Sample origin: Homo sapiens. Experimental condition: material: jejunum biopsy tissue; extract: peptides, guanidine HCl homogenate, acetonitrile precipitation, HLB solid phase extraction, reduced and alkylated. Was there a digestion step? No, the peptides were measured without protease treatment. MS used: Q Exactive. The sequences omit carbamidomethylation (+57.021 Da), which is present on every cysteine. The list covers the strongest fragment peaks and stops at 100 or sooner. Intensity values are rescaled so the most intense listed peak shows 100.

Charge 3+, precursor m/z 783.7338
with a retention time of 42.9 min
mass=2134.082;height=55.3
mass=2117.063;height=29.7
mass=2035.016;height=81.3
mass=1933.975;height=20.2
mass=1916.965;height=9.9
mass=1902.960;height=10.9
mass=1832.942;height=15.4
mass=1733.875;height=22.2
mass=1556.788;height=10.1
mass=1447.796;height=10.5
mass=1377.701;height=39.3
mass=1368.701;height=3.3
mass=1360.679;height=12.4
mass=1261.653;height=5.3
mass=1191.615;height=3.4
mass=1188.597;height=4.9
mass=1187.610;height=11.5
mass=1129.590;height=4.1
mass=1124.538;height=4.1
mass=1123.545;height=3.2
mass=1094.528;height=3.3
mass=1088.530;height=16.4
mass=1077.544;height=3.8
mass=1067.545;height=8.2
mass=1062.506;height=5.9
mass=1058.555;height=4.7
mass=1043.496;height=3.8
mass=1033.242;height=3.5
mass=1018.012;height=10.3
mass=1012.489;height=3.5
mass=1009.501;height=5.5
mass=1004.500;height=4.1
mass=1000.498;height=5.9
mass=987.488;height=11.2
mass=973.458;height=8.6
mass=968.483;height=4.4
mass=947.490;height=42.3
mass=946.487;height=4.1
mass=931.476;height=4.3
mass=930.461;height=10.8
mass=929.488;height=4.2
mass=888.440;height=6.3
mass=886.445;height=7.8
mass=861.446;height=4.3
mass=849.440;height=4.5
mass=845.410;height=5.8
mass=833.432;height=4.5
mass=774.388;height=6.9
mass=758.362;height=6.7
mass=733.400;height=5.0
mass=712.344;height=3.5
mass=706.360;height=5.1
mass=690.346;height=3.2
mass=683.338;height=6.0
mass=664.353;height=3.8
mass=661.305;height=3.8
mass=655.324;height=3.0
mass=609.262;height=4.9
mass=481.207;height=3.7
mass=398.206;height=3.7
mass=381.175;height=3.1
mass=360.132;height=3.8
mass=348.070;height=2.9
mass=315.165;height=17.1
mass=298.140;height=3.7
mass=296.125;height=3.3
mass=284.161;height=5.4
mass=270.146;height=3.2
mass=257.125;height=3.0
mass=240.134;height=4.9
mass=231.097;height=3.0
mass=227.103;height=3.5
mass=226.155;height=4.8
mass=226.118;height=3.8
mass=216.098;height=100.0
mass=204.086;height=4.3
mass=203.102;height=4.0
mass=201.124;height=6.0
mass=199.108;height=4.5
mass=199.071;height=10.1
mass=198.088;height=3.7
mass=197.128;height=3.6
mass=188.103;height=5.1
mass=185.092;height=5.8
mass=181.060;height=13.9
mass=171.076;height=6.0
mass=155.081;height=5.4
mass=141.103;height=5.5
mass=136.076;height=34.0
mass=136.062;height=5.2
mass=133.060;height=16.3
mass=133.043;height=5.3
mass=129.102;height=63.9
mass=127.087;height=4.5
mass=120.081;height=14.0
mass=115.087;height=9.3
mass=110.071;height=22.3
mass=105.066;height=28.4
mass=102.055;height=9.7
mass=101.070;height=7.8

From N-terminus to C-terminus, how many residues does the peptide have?
Residue count: 21.

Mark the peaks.
101.070: immonium Q
133.043: immonium C(cam)
133.060: y1
136.076: immonium Y
185.092: internal TT-H2O
188.103: a2
198.088: b2-H2O
199.071: b2-NH3
201.124: internal VT
203.102: internal TT
216.098: b2
226.155: internal PK
257.125: internal QQ
296.125: y2
298.140: b3-NH3
315.165: b3
360.132: internal CQA
398.206: b4-H2O
481.207: y4
609.262: y5
758.362: b7-H2O
930.461: y8-NH3
947.490: y8
1009.501: y18-NH3^2
1018.012: y18^2
1058.555: y19-H2O^2
1062.506: y9
1067.545: y19^2
1088.530: b10
1261.653: y11
1556.788: y14-NH3
1733.875: y15
1832.942: y16
1916.965: y17-NH3
1933.975: y17
2035.016: y18
2117.063: y19-NH3
2134.082: y19

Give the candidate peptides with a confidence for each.
* SQVTTVCQALAKDPKLQQGYN (prob. 99%)

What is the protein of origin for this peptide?
Palmitoyl-protein thioesterase 1 (PPT1, P50897), residues 90 to 110.

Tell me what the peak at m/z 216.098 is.
Identity of m/z 216.098: b2 - the first 2 residues (SQ), charge 1+.

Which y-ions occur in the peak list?
y1, y2, y4, y5, y8, y9, y11, y15, y16, y17, y18 and y19.

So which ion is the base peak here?
The peak at m/z 216.098 comes from b2, that is, the first 2 residues (SQ), charge 1+.